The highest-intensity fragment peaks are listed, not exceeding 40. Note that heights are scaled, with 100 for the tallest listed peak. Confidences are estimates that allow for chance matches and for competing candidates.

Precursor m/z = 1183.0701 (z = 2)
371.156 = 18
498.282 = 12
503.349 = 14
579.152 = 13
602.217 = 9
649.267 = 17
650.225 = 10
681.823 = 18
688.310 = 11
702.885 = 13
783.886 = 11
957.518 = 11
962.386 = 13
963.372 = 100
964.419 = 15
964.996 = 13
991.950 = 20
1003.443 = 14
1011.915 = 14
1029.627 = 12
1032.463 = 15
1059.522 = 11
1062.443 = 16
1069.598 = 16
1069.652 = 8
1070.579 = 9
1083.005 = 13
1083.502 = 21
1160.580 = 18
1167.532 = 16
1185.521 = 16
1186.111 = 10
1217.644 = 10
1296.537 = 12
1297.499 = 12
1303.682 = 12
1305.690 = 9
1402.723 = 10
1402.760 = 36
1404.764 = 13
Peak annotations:
y8: 963.372
y9: 1062.443
y11: 1296.537
y19^2: 1083.005
b10: 1069.598
b12: 1303.682
b13: 1402.760
b19^2: 1059.522
y19^2 M+1: 1083.502
Interpretation: SLGLKDDNIIFSVPTDQ(deam)C(cam)IDN
Confidence: tentative
Competing matches: SLGLKDDNIIFSVPTDQC(cam)IDN(deam), doubtful
The peaks do not settle the modification site.
Precursor neutral mass: 2364.126 Da

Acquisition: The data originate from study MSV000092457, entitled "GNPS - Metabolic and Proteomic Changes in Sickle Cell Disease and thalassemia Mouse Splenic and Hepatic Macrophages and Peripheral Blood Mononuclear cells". The material is from Mus musculus. The sample: material: spleen macrophages; health: beta-thalassemia; genotype: Hbbth3/+ (heterozygous beta1/beta2 globin deletion). The proteins underwent trypsin digestion. Spectra were acquired on timsTOF Pro 2.